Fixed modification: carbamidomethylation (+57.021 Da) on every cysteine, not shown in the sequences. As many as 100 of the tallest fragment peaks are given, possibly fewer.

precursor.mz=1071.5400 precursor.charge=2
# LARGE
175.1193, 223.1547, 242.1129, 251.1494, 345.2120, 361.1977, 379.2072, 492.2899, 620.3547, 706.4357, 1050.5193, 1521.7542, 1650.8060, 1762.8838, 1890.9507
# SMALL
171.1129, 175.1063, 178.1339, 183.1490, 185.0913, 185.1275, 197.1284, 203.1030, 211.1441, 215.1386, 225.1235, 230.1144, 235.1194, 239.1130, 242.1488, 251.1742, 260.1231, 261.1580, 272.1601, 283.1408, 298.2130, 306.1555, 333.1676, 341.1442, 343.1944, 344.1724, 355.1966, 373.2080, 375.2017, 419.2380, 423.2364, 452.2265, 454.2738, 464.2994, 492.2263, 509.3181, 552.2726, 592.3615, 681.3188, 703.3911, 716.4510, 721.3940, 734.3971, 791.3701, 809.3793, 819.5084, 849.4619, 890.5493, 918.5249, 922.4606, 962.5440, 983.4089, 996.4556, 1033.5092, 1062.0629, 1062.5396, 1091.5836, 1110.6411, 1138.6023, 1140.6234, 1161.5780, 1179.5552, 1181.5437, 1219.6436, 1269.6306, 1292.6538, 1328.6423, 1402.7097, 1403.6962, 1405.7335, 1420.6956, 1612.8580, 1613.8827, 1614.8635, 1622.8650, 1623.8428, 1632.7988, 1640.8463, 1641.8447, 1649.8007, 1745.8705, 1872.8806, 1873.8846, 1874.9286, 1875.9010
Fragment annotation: 175.1193 (y1) | 423.2364 (y3) | 552.2726 (y4) | 681.3188 (y5) | 809.3793 (y6) | 922.4606 (y7) | 1050.5193 (y8) | 1179.5552 (y9) | 1292.6538 (y10) | 1420.6956 (y11) | 1521.7542 (y12) | 1649.8007 (y13) | 1762.8838 (y14) | 1890.9507 (y15) | 251.1494 (b2) | 379.2072 (b3) | 492.2899 (b4) | 620.3547 (b5) | 721.3940 (b6) | 849.4619 (b7) | 962.5440 (b8) | 1091.5836 (b9) | 1219.6436 (b10) | 791.3701 (y6-H2O) | 1033.5092 (y8-NH3) | 1402.7097 (y11-H2O) | 1403.6962 (y11-NH3) | 1632.7988 (y13-NH3) | 1745.8705 (y14-NH3) | 361.1977 (b3-H2O) | 703.3911 (b6-H2O) | 223.1547 (a2) | 464.2994 (a4) | 1062.0629 (precursor-H2O^2) | 1062.5396 (precursor-NH3^2) | 230.1144 (int QT) | 242.1488 (int LQ) | 343.1944 (int LQT) | 1650.8060 (y13 iso1)
Best match: HLQLQTQLEQLQEETFR via the M+1 peak
Estimated probability: 0.90
Intensity explained: 56% | Bond coverage: 14 of 16 | Protein match: Protein Hook homolog 3 (HOOK3, Q86VS8)

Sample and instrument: The biological source of the sample is Homo sapiens. Recorded for this sample: material: eutopic endometrial stromal cells; method: SILAC spike-in standard, Q Exactive LC-MS/MS. The sample was digested using trypsin. The peptide ions were fragmented by HCD.